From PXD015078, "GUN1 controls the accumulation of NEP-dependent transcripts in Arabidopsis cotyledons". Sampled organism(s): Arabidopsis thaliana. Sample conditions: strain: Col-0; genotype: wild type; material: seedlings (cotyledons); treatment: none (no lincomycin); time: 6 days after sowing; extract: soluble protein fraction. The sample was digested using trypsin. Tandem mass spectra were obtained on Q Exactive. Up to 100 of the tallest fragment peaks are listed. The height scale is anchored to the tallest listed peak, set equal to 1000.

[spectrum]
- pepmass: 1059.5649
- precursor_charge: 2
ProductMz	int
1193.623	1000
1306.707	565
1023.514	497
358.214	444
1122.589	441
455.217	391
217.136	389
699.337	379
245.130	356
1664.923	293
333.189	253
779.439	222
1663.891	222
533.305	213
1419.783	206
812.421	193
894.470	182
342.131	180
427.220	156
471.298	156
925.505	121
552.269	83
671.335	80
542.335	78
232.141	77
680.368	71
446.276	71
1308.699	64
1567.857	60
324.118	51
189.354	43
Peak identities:
PF-CO internal 217.136
y_2 232.141
PF internal 245.130
b_3-H2O 324.118
y_3 333.189
b_3 342.131
LPF internal 358.214
a_4 427.220
y_4 446.276
b_4 455.217
LPFL internal 471.298
y_5 533.305
PFLLA internal 542.335
b_5 552.269
y_6 680.368
b_6 699.337
y_7 779.439
b_7 812.421
y_8 894.470
b_8 925.505
y_9 1023.514
y_10 1122.589
y_11 1193.623
y_12 1306.707
y_13 1419.783
y_15 1663.891
Candidates, best first:
* (-17.03)-QTELPFLLAVEDVFSITGR (confident)
Theoretical neutral mass: 2117.1045 Da
Error: +5.1 ppm
Matched intensity: 93%
Cleavages seen: 15 of 18
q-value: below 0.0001